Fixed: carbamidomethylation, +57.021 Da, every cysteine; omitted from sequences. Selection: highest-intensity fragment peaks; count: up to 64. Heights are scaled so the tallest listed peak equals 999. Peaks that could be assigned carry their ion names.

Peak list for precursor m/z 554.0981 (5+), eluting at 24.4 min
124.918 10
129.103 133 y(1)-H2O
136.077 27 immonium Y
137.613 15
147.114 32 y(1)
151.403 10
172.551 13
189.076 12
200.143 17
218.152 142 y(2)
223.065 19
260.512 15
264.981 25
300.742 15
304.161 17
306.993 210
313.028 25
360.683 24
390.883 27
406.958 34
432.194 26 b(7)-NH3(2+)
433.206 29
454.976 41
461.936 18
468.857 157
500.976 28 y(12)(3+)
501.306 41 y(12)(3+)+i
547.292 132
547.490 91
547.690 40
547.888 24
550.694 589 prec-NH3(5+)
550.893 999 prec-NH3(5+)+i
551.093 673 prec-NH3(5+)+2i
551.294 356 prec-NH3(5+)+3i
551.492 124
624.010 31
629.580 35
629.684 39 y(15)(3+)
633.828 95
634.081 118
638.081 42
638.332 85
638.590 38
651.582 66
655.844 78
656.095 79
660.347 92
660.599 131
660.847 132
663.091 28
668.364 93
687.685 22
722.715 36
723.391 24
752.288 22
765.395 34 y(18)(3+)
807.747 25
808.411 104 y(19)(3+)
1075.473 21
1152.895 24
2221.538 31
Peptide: KSKEEYDQEEERKRKKQLSEAK
Confidence: probable, 90%
Alternatives: none
Mods: none
Elemental formula: C116H196N36O42
Explained intensity: 56%
Taxon: Homo sapiens
Precursor neutral mass: 2765.454 Da

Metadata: Sample source (organism): Homo sapiens. enzyme=trypsin. Precursors were fragmented using HCD.